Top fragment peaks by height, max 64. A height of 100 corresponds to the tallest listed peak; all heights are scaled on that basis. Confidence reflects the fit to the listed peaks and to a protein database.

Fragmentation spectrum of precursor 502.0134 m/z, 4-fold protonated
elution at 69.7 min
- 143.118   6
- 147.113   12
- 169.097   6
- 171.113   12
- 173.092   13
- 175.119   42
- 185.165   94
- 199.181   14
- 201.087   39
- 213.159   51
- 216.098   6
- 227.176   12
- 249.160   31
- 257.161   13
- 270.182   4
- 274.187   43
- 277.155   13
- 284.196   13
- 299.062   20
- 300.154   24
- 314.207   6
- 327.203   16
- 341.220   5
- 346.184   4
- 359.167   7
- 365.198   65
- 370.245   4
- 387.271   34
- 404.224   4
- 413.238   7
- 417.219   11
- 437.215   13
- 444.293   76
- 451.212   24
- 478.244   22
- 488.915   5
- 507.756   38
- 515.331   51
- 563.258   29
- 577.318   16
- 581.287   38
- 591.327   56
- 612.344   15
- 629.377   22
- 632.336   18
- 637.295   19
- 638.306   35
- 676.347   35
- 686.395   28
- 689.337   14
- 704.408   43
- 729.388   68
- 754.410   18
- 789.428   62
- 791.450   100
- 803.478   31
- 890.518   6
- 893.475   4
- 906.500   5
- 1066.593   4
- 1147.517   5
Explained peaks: 175.119 y_1+, 274.187 y_2+, 387.271 y_3+, 444.293 y_4+, 515.331 y_5+, 629.377 y_6+, 451.212 b_8++, 507.756 b_9++, 581.287 b_10++, 638.306 b_11++, 257.161 y_2-NH3+, 370.245 y_3-NH3+, 612.344 y_6-NH3+, 270.182 internal GIV, 341.220 internal AGIV
Peptide call: KPGMTRDDLFNTNAGIVR 99%
PTMs: none | Molecular formula: C85H141N27O27S | Theoretical neutral mass: 2004.0211 Da | Intensity explained: 29% | Cleavages seen: 10 of 17 | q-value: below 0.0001 | Protein: Malate dehydrogenase, mitochondrial (mdh-2, O02640) | Location: 109-126 | Organism: Caenorhabditis elegans | Residues whose order the peaks leave open: K1-D8

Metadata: Organism of origin: Caenorhabditis elegans. The sample: material: whole worms; extract: tryptic digest of worm lysate. Protease: trypsin. Source instrument: Q Exactive.